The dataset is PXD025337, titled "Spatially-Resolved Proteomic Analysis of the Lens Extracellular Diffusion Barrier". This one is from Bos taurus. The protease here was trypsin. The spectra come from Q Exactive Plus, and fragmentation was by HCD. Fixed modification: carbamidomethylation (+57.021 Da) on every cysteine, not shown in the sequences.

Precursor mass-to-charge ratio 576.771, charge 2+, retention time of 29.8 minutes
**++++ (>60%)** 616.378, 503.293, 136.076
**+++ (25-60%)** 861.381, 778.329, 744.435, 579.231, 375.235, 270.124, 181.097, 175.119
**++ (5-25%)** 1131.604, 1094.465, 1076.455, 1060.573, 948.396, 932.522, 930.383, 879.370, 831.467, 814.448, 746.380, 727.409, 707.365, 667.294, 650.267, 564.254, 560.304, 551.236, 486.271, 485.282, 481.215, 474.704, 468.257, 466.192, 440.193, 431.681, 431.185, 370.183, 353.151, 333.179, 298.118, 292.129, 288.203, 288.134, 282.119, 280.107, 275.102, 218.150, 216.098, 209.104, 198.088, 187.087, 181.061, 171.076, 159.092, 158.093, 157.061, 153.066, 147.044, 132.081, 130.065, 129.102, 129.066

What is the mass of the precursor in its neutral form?
Multiplying (m/z − 1.00728) by 2 gives a neutral mass of 1151.527 Da.

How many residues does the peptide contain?
It has 10 residues.

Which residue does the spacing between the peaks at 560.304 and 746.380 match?
Delta = 186.076; match: tryptophan (W) (residue mass 186.079).

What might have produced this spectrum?
YQDWGAVDAK (confident)

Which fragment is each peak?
{"136.076": "immonium Y", "650.267": "b5", "218.150": "y2", "746.380": "y7", "560.304": "y6", "159.092": "immonium W", "333.179": "y3", "129.102": "y1-H2O", "292.129": "b2", "275.102": "b2-NH3"}

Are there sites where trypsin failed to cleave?
Missed sites: 0.